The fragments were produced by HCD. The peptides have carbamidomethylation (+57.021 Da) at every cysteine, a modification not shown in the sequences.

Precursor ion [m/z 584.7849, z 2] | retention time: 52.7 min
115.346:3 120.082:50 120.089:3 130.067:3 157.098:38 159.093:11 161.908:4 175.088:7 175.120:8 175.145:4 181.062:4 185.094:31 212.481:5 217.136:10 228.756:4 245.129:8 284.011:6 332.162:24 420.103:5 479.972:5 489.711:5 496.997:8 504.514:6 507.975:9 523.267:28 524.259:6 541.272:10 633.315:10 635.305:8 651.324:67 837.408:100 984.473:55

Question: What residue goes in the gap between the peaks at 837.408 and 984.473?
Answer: The spacing comes out at 147.065. That corresponds to phenylalanine (F), residue mass 147.068.

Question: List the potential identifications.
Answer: SPFWQNFSR
Match confidence: confident

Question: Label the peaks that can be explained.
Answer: 120.082 (imm F), 157.098 (a2), 159.093 (imm W), 175.120 (y1), 185.094 (b2), 245.129 (y2-NH3), 332.162 (b3), 523.267 (y4), 541.272 (y8 2+), 633.315 (y5-H2O), 651.324 (y5), 837.408 (y6), 984.473 (y7)